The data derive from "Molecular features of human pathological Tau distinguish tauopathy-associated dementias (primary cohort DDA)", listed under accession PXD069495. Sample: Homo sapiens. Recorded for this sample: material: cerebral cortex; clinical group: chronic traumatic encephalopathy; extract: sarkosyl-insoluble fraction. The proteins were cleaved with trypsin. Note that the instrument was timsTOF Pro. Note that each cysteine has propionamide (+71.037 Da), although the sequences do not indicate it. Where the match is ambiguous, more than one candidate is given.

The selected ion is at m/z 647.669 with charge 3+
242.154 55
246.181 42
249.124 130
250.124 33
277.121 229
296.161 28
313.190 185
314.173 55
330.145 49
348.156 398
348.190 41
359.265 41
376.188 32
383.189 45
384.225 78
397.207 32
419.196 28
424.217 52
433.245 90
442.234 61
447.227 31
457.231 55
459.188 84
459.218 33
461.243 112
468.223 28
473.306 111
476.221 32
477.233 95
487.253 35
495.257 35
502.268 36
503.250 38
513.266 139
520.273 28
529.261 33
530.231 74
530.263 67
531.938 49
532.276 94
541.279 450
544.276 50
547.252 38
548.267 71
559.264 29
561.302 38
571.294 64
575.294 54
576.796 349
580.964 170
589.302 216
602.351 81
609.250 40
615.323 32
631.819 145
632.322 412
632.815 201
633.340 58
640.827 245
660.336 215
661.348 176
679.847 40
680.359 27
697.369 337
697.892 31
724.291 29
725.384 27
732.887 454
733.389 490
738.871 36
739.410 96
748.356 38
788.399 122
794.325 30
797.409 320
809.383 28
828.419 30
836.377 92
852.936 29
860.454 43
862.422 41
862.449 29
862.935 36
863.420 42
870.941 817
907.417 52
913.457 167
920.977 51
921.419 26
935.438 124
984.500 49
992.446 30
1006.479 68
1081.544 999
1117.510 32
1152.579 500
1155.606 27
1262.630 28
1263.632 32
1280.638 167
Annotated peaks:
mz,ion
246.181,y2
249.124,FE-CO internal
277.121,FE internal
296.161,EAL-H2O internal
313.190,ALQ internal
314.173,EAL internal
330.145,FEA-H2O internal
348.156,FEA internal
348.190,b3
359.265,y3
376.188,VFE internal
384.225,ALQA internal
447.227,VFEA internal
457.231,y7++
459.218,b4-H2O
461.243,FEAL internal
473.306,y4
477.233,b4
520.273,a5
530.263,b5-H2O
531.938,y14+++
532.276,y9-H2O++
541.279,y9++
548.267,b5
576.796,y10++
580.964,y15+++
602.351,y5
609.250,PACHE internal
631.819,y11-H2O++
632.322,y11-NH3++
640.827,y11++
661.348,b6
697.369,y12++
732.887,y13++
733.389,y13++ iso1
739.410,y6
788.399,y14-H2O++
797.409,y14++
860.454,b8
862.422,y15-NH3++
870.941,y15++
913.457,y7
984.500,y8
1081.544,y9
1152.579,y10
1262.630,y11-H2O
1263.632,y11-NH3
1280.638,y11
Peptide candidates:
- TVFEALQAPACHENLVK [confident, 99%]
Modifications: only the fixed ones
Calculated monoisotopic mass: 1939.9826 Da
Matched intensity: 75%
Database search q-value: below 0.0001
Protein: AP-2 complex subunit alpha-2 (AP2A2, O94973)
Protein positions: 481-497
Species: Homo sapiens